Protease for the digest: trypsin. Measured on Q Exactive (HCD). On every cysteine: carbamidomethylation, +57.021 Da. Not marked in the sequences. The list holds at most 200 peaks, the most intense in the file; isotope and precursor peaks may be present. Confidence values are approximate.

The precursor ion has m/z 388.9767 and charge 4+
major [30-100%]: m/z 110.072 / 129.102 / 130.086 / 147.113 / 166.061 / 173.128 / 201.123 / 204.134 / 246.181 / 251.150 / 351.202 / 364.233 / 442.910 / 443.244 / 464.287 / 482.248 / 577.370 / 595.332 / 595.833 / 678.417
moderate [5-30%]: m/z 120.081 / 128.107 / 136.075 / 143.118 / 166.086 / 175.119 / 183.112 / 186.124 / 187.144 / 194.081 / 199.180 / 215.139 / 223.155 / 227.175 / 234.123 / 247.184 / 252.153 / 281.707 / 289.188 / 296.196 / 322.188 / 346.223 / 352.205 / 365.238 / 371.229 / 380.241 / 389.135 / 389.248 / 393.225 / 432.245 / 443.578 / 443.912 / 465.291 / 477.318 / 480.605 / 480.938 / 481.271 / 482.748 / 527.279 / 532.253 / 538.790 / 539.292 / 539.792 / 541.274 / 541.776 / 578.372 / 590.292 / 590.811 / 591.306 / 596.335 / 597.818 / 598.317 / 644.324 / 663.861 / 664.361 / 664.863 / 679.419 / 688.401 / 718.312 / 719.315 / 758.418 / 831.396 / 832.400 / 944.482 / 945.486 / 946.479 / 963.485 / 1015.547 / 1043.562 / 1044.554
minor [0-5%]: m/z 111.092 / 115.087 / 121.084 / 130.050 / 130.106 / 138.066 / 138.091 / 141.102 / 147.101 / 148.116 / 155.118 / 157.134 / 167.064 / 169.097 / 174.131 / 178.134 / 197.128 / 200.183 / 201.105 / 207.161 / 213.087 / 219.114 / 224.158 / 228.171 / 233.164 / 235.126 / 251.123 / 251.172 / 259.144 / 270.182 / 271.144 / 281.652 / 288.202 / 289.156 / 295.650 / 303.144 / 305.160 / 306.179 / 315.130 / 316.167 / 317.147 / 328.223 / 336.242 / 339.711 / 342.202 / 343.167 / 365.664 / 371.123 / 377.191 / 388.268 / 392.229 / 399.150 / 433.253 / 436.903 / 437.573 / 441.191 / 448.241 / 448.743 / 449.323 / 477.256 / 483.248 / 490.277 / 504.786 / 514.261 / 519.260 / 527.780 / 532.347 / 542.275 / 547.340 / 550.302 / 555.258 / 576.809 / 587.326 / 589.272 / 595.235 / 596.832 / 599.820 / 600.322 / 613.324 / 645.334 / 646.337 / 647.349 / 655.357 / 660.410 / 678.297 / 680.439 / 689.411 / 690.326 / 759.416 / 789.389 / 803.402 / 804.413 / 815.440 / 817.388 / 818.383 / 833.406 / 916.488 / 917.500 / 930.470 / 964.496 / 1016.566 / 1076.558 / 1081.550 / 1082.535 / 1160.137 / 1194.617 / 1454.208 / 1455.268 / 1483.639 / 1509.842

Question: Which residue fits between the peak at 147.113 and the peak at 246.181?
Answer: Here the gap is 99.068, a match for valine (V) with its residue mass of 99.068.

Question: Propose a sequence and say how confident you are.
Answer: LIHLIYRPDGEVK
Confidence in the match: 0.99

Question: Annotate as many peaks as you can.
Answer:
| m/z | ion |
|---|---|
| 147.113 | y1 |
| 246.181 | y2 |
| 432.245 | y4 |
| 644.324 | y6 |
| 963.485 | y8 |
| 482.248 | y8^2 |
| 538.790 | y9^2 |
| 595.332 | y10^2 |
| 663.861 | y11^2 |
| 442.910 | y11^3 |
| 480.605 | y12^3 |
| 227.175 | b2 |
| 364.233 | b3 |
| 477.318 | b4 |
| 129.102 | y1-H2O |
| 130.086 | y1-NH3 |
| 228.171 | y2-H2O |
| 346.223 | b3-H2O |
| 199.180 | a2 |
| 336.242 | a3 |
| 449.323 | a4 |
| 399.150 | internal PDGE |
| 433.253 | internal IYR |
| 532.253 | internal YRPD |
| 110.072 | H immonium |
| 136.075 | Y immonium |
| 130.106 | y1-H2O 13C |
| 148.116 | y1 13C |
| 200.183 | a2 13C |
| 247.184 | y2 13C |
| 365.238 | b3 13C |
| 443.244 | y11^3 13C |
| 443.578 | y11^3 13C2 |
| 443.912 | y11^3 13C3 |
| 480.938 | y12^3 13C |
| 481.271 | y12^3 13C2 |
| 482.748 | y8^2 13C |
| 483.248 | y8^2 13C2 |
| 539.292 | y9^2 13C |
| 539.792 | y9^2 13C2 |
| 595.833 | y10^2 13C |
| 596.335 | y10^2 13C2 |
| 596.832 | y10^2 13C3 |
| 664.361 | y11^2 13C |
| 664.863 | y11^2 13C2 |
| 964.496 | y8 13C |

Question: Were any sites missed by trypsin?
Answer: Missed sites: 0.